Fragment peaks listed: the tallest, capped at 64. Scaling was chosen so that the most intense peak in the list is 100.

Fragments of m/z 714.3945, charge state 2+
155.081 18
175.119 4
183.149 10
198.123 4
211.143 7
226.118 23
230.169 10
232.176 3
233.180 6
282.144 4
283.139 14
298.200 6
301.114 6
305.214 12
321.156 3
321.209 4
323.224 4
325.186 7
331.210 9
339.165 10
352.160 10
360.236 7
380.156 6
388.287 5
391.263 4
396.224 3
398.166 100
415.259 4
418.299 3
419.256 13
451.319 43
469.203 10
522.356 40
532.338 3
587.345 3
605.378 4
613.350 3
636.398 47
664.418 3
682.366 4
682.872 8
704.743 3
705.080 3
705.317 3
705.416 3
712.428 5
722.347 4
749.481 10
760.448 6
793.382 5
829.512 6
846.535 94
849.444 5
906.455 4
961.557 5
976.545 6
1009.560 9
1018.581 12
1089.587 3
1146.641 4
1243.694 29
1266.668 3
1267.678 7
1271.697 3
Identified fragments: 451.32 is y1 | 522.36 is y2 | 636.40 is y3 | 749.48 is y4 | 846.54 is y5 | 961.56 is y6 | 1018.58 is y7 | 1146.64 is y9 | 1243.69 is y10 | 282.14 is b3 | 339.17 is b4 | 829.51 is y5-17 | 613.35 is y10-18^2 | 321.16 is b4-18 | 155.08 is int(PG) | 183.15 is int(PL-28) | 211.14 is int(PL) | 226.12 is int(APG) | 283.14 is int(PGAG) | 301.11 is int(GAGD) | 325.19 is int(PLN) | 396.22 is int(PLNA) | 398.17 is int(PGAGD) | 305.21 is cleaved tag
Possible peptides:
1) [+42.0106]-AAPGAGDPLNAK[+304.2071], 0.99
Error: +0.3 ppm | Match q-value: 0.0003 | Protein: Cytochrome c oxidase assembly factor 3 homolog, mitochondrial (Coa3, Q9D2R6)

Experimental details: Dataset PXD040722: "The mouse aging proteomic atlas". The sample comes from Mus musculus. Proteins were digested with trypsin. MS used: Orbitrap Fusion Lumos.